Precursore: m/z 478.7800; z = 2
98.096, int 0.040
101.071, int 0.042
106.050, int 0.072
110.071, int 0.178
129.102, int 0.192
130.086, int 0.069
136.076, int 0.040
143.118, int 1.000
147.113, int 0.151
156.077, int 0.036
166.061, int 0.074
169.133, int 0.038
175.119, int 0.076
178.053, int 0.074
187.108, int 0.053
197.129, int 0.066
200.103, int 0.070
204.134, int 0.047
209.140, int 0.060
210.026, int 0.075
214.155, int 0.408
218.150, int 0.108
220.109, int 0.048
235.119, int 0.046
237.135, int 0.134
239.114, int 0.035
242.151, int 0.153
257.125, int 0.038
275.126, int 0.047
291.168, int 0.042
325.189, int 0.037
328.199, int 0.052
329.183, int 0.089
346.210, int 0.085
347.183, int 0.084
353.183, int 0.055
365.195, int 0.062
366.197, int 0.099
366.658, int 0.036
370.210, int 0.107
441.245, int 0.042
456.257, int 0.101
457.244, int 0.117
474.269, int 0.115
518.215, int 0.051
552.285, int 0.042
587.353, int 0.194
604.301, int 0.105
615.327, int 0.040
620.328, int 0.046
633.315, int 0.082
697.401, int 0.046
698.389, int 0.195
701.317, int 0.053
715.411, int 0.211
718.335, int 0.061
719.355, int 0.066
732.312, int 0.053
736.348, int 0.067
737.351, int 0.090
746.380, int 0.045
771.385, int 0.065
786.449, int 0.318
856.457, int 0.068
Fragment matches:
147.11,y1 +K
218.15,y2 +A
346.21,y3 +Q
474.27,y4 +Q
587.35,y5 +I
715.41,y6 +Q
786.45,y7 +A
242.15,b2 +[+57.0215]-LA
370.21,b3 +Q
129.10,y1-H2O
130.09,y1-NH3
328.20,y3-H2O
329.18,y3-NH3
456.26,y4-H2O
457.24,y4-NH3
698.39,y6-NH3
353.18,b3-NH3
143.12,a1
214.16,a2
200.10,AQ internal
257.13,QQ internal
441.25,AQIQ internal
101.07,imm Q
Possible sequences:
1. [+57.0215]-LAQIQQAK, probability 80%

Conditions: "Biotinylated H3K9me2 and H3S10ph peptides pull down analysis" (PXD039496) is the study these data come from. The sample material stems from Mus musculus. Cleavage enzyme: trypsin. Note that the instrument was Orbitrap Fusion Lumos. Multiply charged fragments may be listed at their singly charged m/z, since the data were charge-deconvoluted.